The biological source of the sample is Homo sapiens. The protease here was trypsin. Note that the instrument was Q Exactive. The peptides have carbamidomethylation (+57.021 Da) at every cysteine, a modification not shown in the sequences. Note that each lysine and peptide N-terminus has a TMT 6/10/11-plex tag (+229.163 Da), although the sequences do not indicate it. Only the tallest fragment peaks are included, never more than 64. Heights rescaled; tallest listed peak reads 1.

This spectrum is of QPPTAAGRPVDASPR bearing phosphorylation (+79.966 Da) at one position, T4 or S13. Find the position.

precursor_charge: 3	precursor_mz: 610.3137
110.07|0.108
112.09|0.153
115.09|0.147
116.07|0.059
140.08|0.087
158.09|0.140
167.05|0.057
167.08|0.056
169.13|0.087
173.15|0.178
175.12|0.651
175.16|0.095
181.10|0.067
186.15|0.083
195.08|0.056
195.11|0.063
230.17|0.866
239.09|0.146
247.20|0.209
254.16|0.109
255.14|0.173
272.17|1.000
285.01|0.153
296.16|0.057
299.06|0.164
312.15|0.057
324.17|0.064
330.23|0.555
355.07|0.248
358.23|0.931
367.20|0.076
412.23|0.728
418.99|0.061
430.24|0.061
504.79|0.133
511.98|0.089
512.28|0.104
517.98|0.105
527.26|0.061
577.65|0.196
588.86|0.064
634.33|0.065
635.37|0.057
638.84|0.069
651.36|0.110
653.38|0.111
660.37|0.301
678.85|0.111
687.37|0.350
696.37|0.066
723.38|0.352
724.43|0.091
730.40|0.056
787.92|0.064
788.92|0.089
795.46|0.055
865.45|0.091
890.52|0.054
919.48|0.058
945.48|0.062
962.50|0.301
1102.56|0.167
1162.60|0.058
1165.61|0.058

The modification is on S13: QPPTAAGRPVDAS(+79.97)PR. What is seen for b8^2 at 504.79, b4 at 653.38 and b11^2 at 660.37 fits S13 and does not fit T4.

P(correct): 99%
Peaks accounted for: immonium R-17 at 112.09 | y1-17 at 158.09 | y1 at 175.12 | PP internal at 195.11 | whole tag at 230.17 | y2-18 at 254.16 | y2-17 at 255.14 | y2 at 272.17 | PPT internal at 296.16 | PVD internal at 312.15 | a1 at 330.23 | b1 at 358.23 | PPTA internal at 367.20 | y4-98 at 412.23 | b8^2 at 504.79 | y5-98 at 527.26 | parent-98^3 at 577.65 | b4-18 at 635.37 | y13-98^2 at 638.84 | b11-18^2 at 651.36 | b4 at 653.38 | b11^2 at 660.37 | b12-17^2 at 687.37 | y7-98 at 723.38 | b13-98^2 at 730.40 | b6 at 795.46